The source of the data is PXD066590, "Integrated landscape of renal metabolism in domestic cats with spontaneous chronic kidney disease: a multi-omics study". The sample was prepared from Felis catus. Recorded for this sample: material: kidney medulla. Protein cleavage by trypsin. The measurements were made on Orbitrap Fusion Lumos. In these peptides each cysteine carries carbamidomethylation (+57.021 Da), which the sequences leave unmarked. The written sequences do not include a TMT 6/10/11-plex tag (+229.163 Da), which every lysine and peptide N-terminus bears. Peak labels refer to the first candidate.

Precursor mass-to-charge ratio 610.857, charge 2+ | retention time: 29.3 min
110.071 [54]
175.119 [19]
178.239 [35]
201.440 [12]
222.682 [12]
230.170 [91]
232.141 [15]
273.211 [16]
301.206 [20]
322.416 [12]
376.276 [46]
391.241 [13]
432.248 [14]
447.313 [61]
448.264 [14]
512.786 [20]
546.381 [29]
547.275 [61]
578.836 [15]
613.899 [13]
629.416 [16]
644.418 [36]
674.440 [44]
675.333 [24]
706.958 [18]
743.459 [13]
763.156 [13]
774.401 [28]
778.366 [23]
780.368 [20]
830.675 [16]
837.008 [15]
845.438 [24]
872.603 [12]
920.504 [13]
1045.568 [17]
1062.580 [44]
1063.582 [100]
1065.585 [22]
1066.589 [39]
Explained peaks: y1 +K at 376.28; y2 +A at 447.31; y3 +V at 546.38; y4 +Q at 674.44; y6 +MD at 920.50; b1 +A at 301.21; b2 +M at 432.25; b3 +D at 547.28; b4 +Q at 675.33; b5 +V at 774.40; b6 +A at 845.44; a1 at 273.21; whole tag at 230.17
Sequences that fit:
1. AMDQVAK (almost certain, 99%)
Modifications: only the fixed ones | Molecular formula: C47[13C]8H95N11[15N]2O15S | Theoretical neutral mass: 1219.7000 Da | Protein: Adipogenesis regulatory factor (ADIRF, A0ABI7WPW1) | Order not shown by the fragments: none